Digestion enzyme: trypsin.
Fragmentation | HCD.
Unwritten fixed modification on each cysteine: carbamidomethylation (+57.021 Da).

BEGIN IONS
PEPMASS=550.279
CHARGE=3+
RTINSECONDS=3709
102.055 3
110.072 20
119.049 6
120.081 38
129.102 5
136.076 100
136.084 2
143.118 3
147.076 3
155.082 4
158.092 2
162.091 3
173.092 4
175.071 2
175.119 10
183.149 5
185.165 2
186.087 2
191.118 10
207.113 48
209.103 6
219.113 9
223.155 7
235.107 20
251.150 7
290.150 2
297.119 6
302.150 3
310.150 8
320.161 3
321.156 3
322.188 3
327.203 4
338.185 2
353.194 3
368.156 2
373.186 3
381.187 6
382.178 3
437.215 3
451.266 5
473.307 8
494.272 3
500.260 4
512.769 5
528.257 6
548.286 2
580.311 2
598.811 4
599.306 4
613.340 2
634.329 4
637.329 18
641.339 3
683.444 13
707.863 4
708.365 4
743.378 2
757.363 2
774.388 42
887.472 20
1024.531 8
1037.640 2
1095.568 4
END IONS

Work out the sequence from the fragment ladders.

The 3+ precursor at m/z 550.279 corresponds to a neutral mass of 1647.815 Da.

y series, read from the C-terminus, beginning at water plus a proton (19.018):
y1 175.119: +156.101 = R
y2 338.185: +163.066 = Y
y3 451.266: +113.081 = L/I
y4 580.311: +129.045 = E
y5 637.329: +57.018 = G
y6 774.388: +137.059 = H
y7 887.472: +113.084 = L/I
y8 1024.531: +137.059 = H
y9 1095.568: +71.037 = A
End of the y ladder to MH+: 553.25 = residues left unassigned

The b ladder begins at 1.007 (a proton) and is read from the N-terminus:
b2 235.107: +234.100 = possibly A + Y, or F + S, or H + P (order not shown)
b3 382.178: +147.071 = F

The complement of y 1095.568 lies 172.08 from b 382.178: possibly A + T (order not shown)

Sequence with mass gaps: <234.100>F<172.08>AHLHGELYR. L = Leu or Ile.

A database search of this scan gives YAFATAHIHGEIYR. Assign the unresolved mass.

- YA: calculated 234.100, observed 234.100
- AT: calculated 172.085, observed 172.08
The peptide's calculated mass is 1647.816 Da.

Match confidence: 99%
Peaks accounted for: y(1) (175.119); y(2) (338.185); y(3) (451.266); y(4) (580.311); y(5) (637.329); y(6) (774.388); y(7) (887.472); y(8) (1024.531); y(8)²⁺ (512.769); y(9) (1095.568); y(9)²⁺ (548.286); y(10)²⁺ (598.811); y(11)²⁺ (634.329); y(12)²⁺ (707.863); y(13)²⁺ (743.378); b(2) (235.107); b(3) (382.178); y(1)-NH3 (158.092); y(2)-NH3 (321.156); y(6)-NH3 (757.363); a(2) (207.113); internal AT-H2O (155.082); internal AT (173.092); internal AF-CO (191.118); internal AH (209.103); internal AF (219.113); internal HI-CO (223.155); internal HI (251.150); internal AFA (290.150); internal FAT-H2O (302.150); internal TAH (310.150); internal FAT (320.161); internal AHI (322.188); internal ATAH (381.187); internal IHGE (437.215); immonium E (102.055); immonium H (110.072); immonium F (120.081); immonium Y (136.076); y(12)²⁺ M+1 (708.365)